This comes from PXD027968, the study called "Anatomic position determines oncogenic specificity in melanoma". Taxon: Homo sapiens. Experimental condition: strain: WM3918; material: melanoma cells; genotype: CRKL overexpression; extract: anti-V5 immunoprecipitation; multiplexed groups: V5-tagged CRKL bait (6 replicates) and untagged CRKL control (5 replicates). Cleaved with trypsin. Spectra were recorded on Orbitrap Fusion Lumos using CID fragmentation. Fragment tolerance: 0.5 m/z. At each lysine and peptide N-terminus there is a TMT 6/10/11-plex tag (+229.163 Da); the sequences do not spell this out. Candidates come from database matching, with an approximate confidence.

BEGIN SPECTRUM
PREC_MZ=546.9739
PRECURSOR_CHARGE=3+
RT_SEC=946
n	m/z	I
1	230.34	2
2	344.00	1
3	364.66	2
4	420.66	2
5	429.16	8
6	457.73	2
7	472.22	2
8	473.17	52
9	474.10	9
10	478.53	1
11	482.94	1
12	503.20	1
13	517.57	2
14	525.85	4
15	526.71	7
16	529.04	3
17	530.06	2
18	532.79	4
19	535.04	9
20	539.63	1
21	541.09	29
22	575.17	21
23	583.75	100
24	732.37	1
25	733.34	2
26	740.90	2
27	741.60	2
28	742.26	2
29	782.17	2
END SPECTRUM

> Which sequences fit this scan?
RRGEEGHDPK [very high, 99%]

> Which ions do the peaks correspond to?
473.17 is y2 | 364.66 is b4²⁺ | 429.16 is b5²⁺ | 457.73 is b6²⁺ | 583.75 is b8²⁺ | 575.17 is b8-H2O²⁺ or b8-NH3²⁺ | 541.09 is precursor-H2O³⁺ | 474.10 is y2 13C

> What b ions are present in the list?
b4, b5, b6 and b8.

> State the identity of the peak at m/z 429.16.
The m/z 429.16 peak is b5²⁺, meaning the first 5 residues (RRGEE), charge 2+.